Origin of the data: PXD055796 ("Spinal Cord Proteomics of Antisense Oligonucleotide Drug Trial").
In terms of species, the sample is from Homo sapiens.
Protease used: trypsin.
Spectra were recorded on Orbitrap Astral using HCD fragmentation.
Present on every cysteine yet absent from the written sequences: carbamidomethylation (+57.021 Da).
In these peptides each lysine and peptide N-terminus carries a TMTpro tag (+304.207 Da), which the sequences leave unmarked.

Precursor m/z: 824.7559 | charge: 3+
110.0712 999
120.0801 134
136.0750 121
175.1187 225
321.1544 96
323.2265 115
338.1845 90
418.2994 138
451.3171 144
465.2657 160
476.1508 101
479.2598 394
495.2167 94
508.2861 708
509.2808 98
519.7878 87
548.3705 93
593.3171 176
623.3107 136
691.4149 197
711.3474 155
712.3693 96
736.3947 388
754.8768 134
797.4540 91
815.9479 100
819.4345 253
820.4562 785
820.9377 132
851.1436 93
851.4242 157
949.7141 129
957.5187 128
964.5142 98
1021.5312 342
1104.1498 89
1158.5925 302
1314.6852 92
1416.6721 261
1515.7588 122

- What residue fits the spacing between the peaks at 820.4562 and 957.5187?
  The spacing comes out at 137.0625. That corresponds to histidine (H), residue mass 137.0589.

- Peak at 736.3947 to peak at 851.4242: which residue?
  That is a gap of 115.0295, so it matches aspartate (D) (residue mass 115.0269).

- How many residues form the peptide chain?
  Residue count: 18.

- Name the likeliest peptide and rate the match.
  {"LCIEHVEEHGLDIDGIYR": "99%"}

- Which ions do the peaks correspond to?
  immonium H = 110.0712; immonium Y = 136.0750; y1 = 175.1187; y2-17 = 321.1544; y2 = 338.1845; b1 = 418.2994; b5^2 = 479.2598; internal-EHVE = 495.2167; y4 = 508.2861; b6-18^2 = 519.7878; b7^2 = 593.3171; y5 = 623.3107; b3 = 691.4149; y6 = 736.3947; b10^2 = 754.8768; b4 = 820.4562; y7 = 851.4242; b5 = 957.5187; y8 = 964.5142; y9 = 1021.5312; y10 = 1158.5925; b8 = 1314.6852; y12 = 1416.6721; y13 = 1515.7588

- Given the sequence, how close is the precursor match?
  Error +0.8 ppm vs. calculated m/z 824.7553.

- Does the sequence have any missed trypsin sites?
  No, none.

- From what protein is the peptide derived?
  Rho GTPase-activating protein 12 (ARHGAP12, Q8IWW6), residues 675 to 692.